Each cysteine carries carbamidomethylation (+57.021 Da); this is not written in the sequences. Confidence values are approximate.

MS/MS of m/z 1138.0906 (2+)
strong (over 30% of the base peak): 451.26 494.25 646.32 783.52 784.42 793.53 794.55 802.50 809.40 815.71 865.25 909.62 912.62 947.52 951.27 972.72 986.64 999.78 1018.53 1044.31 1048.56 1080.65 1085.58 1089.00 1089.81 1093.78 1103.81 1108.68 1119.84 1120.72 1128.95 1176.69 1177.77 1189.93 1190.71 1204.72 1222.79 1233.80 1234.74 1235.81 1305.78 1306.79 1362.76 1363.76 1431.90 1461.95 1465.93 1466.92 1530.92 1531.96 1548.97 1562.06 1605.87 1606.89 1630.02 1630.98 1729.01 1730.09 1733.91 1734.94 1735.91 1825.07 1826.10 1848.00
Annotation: 451.26: b4, 646.32: y7, 1048.56: b9, 1128.95: p-H2O++, 1204.72: b11, 1431.90: b13, 1530.92: b14, 1531.96: b14 isotope, 1630.02: b15, 1630.98: b15 isotope, 1729.01: b16, 1730.09: b16 isotope, 1825.07: y18, 1826.10: y18 isotope
Call: HVVDPAKWDGVQVVVVGDGEVA (confidence 90%)
Modifications: none; Precursor mass error: +1.0 ppm; Backbone bonds with an ion: 7 of 21; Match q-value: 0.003; Source protein: Nucleotide sugar dehydrogenase (H641_03702, U1GK67); Species: Cutibacterium granulosum

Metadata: The origin of the sample is Cutibacterium granulosum DSM 20700. Protein cleavage by trypsin. Acquisition details: instrument Orbitrap Fusion Lumos, fragmentation CID. Expect fragment mass errors of up to 0.5 m/z.